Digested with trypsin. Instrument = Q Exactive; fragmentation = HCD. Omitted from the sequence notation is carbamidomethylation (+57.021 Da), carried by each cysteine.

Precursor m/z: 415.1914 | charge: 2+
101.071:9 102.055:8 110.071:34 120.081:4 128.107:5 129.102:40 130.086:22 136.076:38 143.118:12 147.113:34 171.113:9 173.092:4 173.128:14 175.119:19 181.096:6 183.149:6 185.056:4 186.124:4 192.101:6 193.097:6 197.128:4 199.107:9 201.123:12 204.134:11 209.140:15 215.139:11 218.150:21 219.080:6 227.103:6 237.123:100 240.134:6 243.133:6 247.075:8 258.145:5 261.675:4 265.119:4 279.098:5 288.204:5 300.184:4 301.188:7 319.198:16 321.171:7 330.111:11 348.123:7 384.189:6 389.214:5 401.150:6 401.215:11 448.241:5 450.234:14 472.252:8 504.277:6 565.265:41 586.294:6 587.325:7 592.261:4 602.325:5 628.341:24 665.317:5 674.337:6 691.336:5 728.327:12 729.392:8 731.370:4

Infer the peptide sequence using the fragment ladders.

The neutral mass is 828.368 Da for the 2+ precursor at m/z 415.1914.

y ions read from the C-terminal end; the starting point is water plus a proton (19.018):
y1 147.113: +128.095 = K
y2 218.150: +71.037 = A
y3 319.198: +101.048 = T
y4 450.234: +131.036 = M
y5 565.265: +115.031 = D
y6 728.327: +163.062 = Y
From the last y ion to the whole peptide (MH+): 101.05 = T

Matched to TYDMTAK, 828.369 Da calc.

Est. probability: 0.99
Ions assigned: 129.10 is y1-H2O, 130.09 is y1-NH3, 136.08 is Imm-Y, 147.11 is y1, 173.09 is int(TA), 201.12 is y2-NH3, 218.15 is y2, 219.08 is int(DM-CO), 237.12 is a2, 247.08 is int(DM), 265.12 is b2, 279.10 is int(YD), 301.19 is y3-H2O, 319.20 is y3, 330.11 is int(DMT-H2O), 348.12 is int(DMT), 450.23 is y4, 565.27 is y5, 728.33 is y6